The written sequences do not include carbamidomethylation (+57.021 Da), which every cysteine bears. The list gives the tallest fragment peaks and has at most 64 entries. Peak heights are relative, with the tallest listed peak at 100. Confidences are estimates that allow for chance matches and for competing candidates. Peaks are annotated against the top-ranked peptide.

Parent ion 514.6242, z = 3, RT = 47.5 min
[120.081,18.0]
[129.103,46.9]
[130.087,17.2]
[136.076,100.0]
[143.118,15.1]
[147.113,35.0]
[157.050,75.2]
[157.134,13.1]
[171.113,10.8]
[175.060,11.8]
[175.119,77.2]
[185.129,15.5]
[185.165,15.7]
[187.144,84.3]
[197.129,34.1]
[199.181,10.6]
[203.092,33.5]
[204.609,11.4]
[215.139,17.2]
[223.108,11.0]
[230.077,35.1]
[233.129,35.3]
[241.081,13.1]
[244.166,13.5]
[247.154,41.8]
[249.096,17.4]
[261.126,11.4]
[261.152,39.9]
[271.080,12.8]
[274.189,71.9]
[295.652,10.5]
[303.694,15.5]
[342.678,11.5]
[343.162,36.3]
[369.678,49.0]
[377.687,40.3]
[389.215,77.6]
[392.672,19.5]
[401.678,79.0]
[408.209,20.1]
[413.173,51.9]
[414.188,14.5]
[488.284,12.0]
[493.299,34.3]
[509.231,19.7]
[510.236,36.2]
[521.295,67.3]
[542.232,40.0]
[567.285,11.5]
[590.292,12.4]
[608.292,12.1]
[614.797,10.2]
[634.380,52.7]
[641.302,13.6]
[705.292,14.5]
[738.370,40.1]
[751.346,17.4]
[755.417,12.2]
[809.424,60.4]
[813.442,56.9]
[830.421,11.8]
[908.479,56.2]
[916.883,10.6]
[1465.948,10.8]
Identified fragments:
| m/z | ion |
|---|---|
| 175.119 | y1 |
| 274.189 | y2 |
| 488.284 | y4 |
| 809.424 | y7 |
| 908.479 | y8 |
| 408.209 | b3 |
| 204.609 | b3(2+) |
| 521.295 | b4 |
| 261.152 | b4(2+) |
| 634.380 | b5 |
| 493.299 | a4 |
| 136.076 | Y immonium |
Leading candidate: RHNLIVASYDVVR
Estimated confidence: 0.95
PTMs: none
Chemical formula: C68H112N22O19
Explained intensity: 30%
Bonds covered: 7 of 12
Precursor neutral mass: 1540.851 Da

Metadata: Sample: Homo sapiens. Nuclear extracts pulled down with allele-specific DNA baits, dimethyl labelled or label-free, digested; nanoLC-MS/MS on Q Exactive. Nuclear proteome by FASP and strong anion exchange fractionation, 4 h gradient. Peptides were produced with trypsin as the protease. Fragmentation | HCD.